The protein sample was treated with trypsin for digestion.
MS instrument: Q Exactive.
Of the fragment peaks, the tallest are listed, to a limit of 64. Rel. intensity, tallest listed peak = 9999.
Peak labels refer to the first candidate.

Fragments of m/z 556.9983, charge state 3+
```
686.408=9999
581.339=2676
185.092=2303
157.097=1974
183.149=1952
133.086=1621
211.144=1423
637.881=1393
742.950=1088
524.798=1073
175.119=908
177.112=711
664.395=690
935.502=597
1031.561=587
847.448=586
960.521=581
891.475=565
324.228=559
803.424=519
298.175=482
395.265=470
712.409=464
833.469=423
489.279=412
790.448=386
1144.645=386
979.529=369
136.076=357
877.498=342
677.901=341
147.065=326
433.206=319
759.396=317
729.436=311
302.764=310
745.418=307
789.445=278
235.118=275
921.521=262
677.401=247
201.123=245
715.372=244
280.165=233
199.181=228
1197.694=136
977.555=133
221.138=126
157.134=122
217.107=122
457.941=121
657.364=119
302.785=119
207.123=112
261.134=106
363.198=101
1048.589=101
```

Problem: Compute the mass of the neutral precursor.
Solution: Result 1667.973 Da; calc: (m/z − 1.00728) × 3.

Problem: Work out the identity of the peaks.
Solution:
ion	m/z
y1+	175.119
y3+	363.198
y6+	729.436
y8+	977.555
y8++	489.279
y9+	1048.589
y9++	524.798
y10++	581.339
y11++	637.881
y12++	686.408
y12+++	457.941
y13++	742.950
b2+	185.092
b3+	298.175
y6-NH3+	712.409
y8-NH3+	960.521
y9-NH3+	1031.561
y10-NH3+	1144.645
y12-H2O++	677.401
y12-NH3++	677.901
b3-H2O+	280.165
a2+	157.097
int. PL-CO	183.149
int. PL	211.144
int. LPL	324.228
int. PLLA	395.265

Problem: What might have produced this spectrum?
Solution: SPLPLLAFTPLRSTR 0.99